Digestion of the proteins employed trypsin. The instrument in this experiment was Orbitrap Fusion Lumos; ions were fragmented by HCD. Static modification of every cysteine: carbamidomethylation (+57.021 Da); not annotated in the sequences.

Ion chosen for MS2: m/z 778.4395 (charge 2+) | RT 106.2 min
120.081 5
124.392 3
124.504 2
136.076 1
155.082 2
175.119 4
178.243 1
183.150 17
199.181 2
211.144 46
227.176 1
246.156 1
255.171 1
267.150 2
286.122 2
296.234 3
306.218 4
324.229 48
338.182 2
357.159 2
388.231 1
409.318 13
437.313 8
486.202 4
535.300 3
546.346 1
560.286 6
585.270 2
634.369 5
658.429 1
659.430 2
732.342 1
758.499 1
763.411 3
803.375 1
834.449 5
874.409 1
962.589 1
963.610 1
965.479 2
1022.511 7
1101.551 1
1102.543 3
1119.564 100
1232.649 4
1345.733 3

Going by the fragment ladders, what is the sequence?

With m/z 778.4395 and charge 2+, the precursor has a neutral mass of 1554.864 Da.

y series read C-terminus first; origin at water plus a proton (19.018):
y1 175.119: +156.101 = R
y2 246.156: +71.037 = A
y4 388.231: +142.075 = a gap consistent with A + A
y5 535.300: +147.069 = F
y6 634.369: +99.069 = V
y7 763.411: +129.042 = E
y8 834.449: +71.038 = A
y10 1022.511: +188.062 = a gap, perhaps G + M, or S + T
y11 1119.564: +97.053 = P
y12 1232.649: +113.085 = L/I
y13 1345.733: +113.084 = L/I
Final y -> MH+: 210.14 = a gap, perhaps L/I + P

b ions: N-terminus first, starting mass one proton (1.007):
b2 211.144: +210.137 = a gap, perhaps L/I + P
b3 324.229: +113.085 = L/I
b4 437.313: +113.084 = L/I

Putting the steps together: <gap 210.137>LLP<gap 188.062>AEVF<gap 142.075>AR. This is not a full sequence. Any L could be I.

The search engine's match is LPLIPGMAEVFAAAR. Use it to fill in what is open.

Gap 210.137 -> LP (210.137)
Gap 188.062 -> GM (188.062)
Gap 142.075 -> AA (142.074)
Whole peptide: calculated 1554.859 Da, measured 1554.864.

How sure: 0.99
Peak identities: y1 175.119; y2 246.156; y4 388.231; y5 535.300; y6 634.369; y7 763.411; y8 834.449; y10 1022.511; y11 1119.564; y11++ 560.286; y12 1232.649; y13 1345.733; b2 211.144; b3 324.229; b4 437.313; y11-H2O 1101.551; y11-NH3 1102.543; b3-H2O 306.218; a2 183.150; a3 296.234; a4 409.318; int. PG 155.082; int. LI-CO 199.181; int. LI 227.176; int. PGM 286.122; int. PGMA 357.159; int. PGMAE 486.202; int. PGMAEV 585.270; imm F 120.081